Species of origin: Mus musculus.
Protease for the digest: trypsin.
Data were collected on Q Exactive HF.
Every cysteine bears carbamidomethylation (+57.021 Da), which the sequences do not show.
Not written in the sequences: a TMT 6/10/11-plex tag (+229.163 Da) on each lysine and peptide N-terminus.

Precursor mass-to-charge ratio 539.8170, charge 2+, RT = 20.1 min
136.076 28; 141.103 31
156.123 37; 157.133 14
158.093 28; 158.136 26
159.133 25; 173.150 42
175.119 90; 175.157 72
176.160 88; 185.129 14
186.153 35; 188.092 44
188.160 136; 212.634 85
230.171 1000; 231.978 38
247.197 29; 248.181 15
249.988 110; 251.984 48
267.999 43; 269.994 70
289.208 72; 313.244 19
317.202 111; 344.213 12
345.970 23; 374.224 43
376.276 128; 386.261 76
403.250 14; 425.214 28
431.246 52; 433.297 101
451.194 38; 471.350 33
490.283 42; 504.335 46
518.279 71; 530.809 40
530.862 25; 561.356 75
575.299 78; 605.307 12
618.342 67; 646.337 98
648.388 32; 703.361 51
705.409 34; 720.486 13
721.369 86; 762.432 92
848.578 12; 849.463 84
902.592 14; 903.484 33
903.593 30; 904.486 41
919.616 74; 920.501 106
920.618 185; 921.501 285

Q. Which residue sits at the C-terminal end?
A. Lysine [K].

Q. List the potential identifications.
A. SGGSGAGK
Match confidence: 99%

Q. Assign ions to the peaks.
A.
* 376.276 = y1
* 433.297 = y2
* 504.335 = y3
* 561.356 = y4
* 648.388 = y5
* 705.409 = y6
* 762.432 = y7
* 317.202 = b1
* 374.224 = b2
* 431.246 = b3
* 518.279 = b4
* 575.299 = b5
* 646.337 = b6
* 703.361 = b7
* 289.208 = a1
* 403.250 = a3
* 490.283 = a4
* 618.342 = a6
* 530.809 = precursor-H2O^2
* 230.171 = whole tag

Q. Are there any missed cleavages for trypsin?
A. No missed sites.

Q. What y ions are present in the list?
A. y1, y2, y3, y4, y5, y6 and y7.

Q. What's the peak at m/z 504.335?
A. mz=504.335; ion=y3; description=the last 3 residues (AGK), charge 1+

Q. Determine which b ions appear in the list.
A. b1, b2, b3, b4, b5, b6 and b7.